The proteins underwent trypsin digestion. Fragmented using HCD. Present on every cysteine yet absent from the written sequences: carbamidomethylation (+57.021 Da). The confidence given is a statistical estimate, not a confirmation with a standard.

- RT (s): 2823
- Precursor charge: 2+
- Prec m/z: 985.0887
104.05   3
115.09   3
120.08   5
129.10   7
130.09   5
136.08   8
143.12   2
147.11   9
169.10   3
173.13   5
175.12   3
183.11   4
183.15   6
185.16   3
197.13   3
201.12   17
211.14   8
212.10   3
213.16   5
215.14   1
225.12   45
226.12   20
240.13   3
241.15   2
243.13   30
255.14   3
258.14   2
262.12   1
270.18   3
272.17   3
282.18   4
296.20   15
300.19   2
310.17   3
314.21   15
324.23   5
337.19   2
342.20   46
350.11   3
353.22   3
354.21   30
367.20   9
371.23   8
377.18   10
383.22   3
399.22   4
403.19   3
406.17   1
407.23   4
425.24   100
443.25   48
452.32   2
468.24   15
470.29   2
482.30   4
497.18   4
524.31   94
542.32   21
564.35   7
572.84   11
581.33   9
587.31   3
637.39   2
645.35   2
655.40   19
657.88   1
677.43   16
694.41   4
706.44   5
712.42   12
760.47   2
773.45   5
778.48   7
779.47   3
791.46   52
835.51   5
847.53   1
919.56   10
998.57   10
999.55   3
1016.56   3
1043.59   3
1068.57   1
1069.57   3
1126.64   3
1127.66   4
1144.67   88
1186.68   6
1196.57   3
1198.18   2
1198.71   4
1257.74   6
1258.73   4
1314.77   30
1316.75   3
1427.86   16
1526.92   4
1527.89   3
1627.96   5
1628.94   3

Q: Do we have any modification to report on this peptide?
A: Yes. Mods: acetylation on the N-terminus.

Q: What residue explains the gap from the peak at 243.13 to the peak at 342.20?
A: Peak-to-peak difference 99.07; matches valine (V), residue mass 99.07.

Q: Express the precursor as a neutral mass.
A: It is 1968.163 Da, since (m/z − 1.00728) × 2 gives that value.

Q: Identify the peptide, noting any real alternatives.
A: [+42.0106]-SLVTVLGIPQKPIITGYK
How sure: almost certain

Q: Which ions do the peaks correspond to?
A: y1 = 147.11 | y2 = 310.17 | y3 = 367.20 | y4 = 468.24 | y5 = 581.33 | y6 = 694.41 | y7 = 791.46 | y8 = 919.56 | y9^2 = 524.31 | y10 = 1144.67 | y10^2 = 572.84 | y11 = 1257.74 | y12 = 1314.77 | y13 = 1427.86 | y14 = 1526.92 | y15 = 1627.96 | b2 = 243.13 | b3 = 342.20 | b4 = 443.25 | b5 = 542.32 | b6 = 655.40 | b7 = 712.42 | y1-H2O = 129.10 | y1-NH3 = 130.09 | y7-H2O = 773.45 | b2-H2O = 225.12 | b4-H2O = 425.24 | b6-H2O = 637.39 | b12-NH3 = 1258.73 | a2 = 215.14 | a3 = 314.21 | int. VT-CO = 173.13 | int. VT-H2O = 183.11 | int. IP-CO = 183.15 | int. LV-CO = 185.16 | int. VT = 201.12 | int. IP = 211.14 | int. LV = 213.16 | int. PQ = 226.12 | int. VLG = 270.18 | int. VTV-H2O = 282.18 | int. VTV = 300.19 | int. PII = 324.23 | int. PQK = 354.21 | int. TVLG = 371.23 | int. KPII = 452.32 | int. PIITG = 482.30 | int. PQKPI = 564.35 | int. PQKPII = 677.43 | imm. Y = 136.08

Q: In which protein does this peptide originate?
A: Cell adhesion molecule 3 (CADM3, Q8N126), residues 122 to 139.